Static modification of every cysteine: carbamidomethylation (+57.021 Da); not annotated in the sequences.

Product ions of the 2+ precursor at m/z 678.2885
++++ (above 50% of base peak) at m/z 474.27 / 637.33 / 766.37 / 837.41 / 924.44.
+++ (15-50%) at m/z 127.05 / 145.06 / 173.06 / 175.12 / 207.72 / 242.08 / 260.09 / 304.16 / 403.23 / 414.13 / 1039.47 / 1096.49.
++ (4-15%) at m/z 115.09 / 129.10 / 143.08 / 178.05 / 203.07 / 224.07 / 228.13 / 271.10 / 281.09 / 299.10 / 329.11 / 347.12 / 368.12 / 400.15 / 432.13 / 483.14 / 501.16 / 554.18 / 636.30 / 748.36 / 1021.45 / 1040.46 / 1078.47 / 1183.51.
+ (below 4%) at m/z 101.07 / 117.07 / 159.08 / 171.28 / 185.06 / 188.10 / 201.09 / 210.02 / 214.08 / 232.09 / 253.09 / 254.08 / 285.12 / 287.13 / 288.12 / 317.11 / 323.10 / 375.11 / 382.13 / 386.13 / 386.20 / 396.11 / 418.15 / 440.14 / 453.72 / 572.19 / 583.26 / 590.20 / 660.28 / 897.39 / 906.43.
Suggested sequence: GDSGDSAEYAVER, probability 99%
Mass error: -0.9 ppm | Matched intensity: 82% | Backbone bonds with an ion: 11 of 12 | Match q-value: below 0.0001 | Organism: Amycolatopsis mediterranei | Measured neutral mass: 1354.562 Da
Interpreted peaks:
m/z 145.06: a2
m/z 159.08: internal SA
m/z 173.06: b2
m/z 175.12: y1
m/z 185.06: internal DS-H2O
m/z 201.09: internal AE
m/z 203.07: internal DS
m/z 232.09: a3
m/z 242.08: b3-H2O
m/z 260.09: b3
m/z 287.13: y2-NH3
m/z 288.12: internal SAE
m/z 299.10: b4-H2O
m/z 304.16: y2
m/z 317.11: b4
m/z 347.12: internal SGDS
m/z 375.11: internal DSGD
m/z 403.23: y3
m/z 414.13: b5-H2O
m/z 432.13: b5
m/z 453.72: y8-H2O^2+
m/z 474.27: y4
m/z 501.16: b6-H2O
m/z 572.19: b7-H2O
m/z 583.26: y11-H2O^2+
m/z 590.20: b7
m/z 637.33: y5
m/z 748.36: y6-H2O
m/z 766.37: y6
m/z 837.41: y7
m/z 906.43: y8-H2O
m/z 924.44: y8
m/z 1021.45: y9-H2O
m/z 1039.47: y9
m/z 1096.49: y10
m/z 1183.51: y11

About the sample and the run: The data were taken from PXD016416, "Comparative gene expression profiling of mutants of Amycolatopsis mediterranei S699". The sample is from Amycolatopsis mediterranei S699. The sample: material: cells. The sample was digested using trypsin. For these measurements the instrument was Q Exactive.